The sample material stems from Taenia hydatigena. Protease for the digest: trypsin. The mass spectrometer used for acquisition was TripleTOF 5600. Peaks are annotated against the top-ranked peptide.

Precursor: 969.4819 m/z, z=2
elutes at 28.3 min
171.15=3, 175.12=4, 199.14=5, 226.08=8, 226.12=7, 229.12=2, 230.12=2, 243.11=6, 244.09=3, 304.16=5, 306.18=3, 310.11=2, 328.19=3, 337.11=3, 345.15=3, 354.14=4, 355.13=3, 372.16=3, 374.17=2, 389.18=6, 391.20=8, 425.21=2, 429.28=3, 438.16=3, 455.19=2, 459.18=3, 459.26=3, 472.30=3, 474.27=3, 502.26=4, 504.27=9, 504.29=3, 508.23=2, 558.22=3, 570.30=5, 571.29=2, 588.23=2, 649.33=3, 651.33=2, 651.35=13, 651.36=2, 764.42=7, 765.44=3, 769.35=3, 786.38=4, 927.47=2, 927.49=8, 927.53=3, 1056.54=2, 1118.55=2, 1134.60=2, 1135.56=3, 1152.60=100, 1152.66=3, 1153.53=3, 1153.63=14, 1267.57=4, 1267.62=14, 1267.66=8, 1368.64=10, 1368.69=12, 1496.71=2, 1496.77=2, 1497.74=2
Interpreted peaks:
175.12 → y1 +R
304.16 → y2 +E
391.20 → y3 +S
504.27 → y4 +L
651.35 → y5 +F
764.42 → y6 +L
927.49 → y7 +Y
1152.60 → y9 +PQ
1267.62 → y10 +D
1368.69 → y11 +T
1496.71 → y12 +Q
199.14 → b2 +VV
328.19 → b3 +E
570.30 → b5 +NQ
786.38 → b7 +TD
374.17 → y3-NH3
1134.60 → y9-H2O
1135.56 → y9-NH3
425.21 → b4-NH3
769.35 → b7-NH3
171.15 → a2
226.08 → internal EN-H2O
229.12 → internal VE
243.11 → internal NQ
244.09 → internal EN
389.18 → internal PQY
459.18 → internal NQTD
Rank 1: VVENQTDPQYLFLSER
Estimated confidence: confident, 99%
Calculated monoisotopic mass: 1936.9531 Da; Mass error: -2.0 ppm; Intensity explained: 65%; Backbone bonds with an ion: 13 of 15; Measured neutral mass: 1936.949 Da; Residues the ladder does not order: P8-Q9